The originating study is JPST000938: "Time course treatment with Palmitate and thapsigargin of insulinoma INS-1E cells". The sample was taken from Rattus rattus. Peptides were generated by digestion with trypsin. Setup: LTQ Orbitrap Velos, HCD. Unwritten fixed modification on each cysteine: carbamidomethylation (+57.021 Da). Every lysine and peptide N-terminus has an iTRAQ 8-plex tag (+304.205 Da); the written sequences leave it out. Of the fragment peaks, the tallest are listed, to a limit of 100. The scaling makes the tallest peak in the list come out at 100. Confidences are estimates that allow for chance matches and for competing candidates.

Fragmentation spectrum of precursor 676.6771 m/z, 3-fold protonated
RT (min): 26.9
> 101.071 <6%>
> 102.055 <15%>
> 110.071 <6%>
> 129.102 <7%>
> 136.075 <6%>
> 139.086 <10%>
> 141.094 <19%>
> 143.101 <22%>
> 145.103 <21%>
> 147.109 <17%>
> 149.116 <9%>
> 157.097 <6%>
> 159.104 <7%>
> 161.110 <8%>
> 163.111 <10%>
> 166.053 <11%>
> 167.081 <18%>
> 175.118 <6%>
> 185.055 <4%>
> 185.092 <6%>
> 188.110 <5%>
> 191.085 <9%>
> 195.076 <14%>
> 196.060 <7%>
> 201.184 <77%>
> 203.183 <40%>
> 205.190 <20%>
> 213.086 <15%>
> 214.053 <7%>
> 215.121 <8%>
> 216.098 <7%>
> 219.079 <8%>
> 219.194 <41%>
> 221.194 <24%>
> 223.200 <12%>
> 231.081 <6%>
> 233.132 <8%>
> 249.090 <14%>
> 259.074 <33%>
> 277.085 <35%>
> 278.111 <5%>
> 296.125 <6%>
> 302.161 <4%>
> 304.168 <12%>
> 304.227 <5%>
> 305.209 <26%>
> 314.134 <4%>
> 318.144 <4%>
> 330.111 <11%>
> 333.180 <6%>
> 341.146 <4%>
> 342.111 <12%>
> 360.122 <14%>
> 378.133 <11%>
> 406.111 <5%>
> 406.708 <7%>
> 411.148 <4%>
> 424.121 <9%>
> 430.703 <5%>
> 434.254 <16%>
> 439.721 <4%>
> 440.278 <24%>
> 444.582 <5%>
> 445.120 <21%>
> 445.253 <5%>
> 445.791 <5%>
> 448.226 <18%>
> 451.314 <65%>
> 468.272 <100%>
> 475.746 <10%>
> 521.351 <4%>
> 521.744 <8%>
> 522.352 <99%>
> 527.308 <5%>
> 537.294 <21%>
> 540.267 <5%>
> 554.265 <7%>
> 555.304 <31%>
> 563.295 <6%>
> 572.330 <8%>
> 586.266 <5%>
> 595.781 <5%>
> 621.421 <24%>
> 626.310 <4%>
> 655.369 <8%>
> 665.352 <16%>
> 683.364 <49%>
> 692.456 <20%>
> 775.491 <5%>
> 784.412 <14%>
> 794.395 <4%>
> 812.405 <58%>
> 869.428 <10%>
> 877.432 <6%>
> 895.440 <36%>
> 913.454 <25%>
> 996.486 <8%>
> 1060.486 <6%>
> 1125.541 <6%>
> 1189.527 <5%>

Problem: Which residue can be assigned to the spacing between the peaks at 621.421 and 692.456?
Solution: For a gap of 71.035, the match is alanine (A), with residue mass 71.037.

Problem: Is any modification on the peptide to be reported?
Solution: Modified: yes (oxidation on M6 and oxidation on M8).

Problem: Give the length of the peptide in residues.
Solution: It contains 12 residues.

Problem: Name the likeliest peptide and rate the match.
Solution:
#1 YSQETM[Oxidation]EM[Oxidation]AVAK - 99%

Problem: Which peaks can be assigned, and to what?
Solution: imm Q (101.071); imm E (102.055); imm Y (136.075); cleaved tag (305.209); int M[Oxidation]AV (318.144); int ETM[Oxidation]-H2O (360.122); int ETM[Oxidation] (378.133); int M[Oxidation]EM[Oxidation]-H2O (406.111); int M[Oxidation]EM[Oxidation] (424.121); a1 (440.278); y1 (451.314); b1 (468.272); y2 (522.352); a2 (527.308); b2-H2O (537.294); b2 (555.304); y3 (621.421); a3 (655.369); b3-H2O (665.352); b3 (683.364); y4 (692.456); y5-CH4SO (775.491); a4 (784.412); b4-H2O (794.395); b4 (812.405); b5-H2O (895.440); b5 (913.454); b6-CH4SO (996.486); b6 (1060.486); b7-CH4SO (1125.541); b7 (1189.527)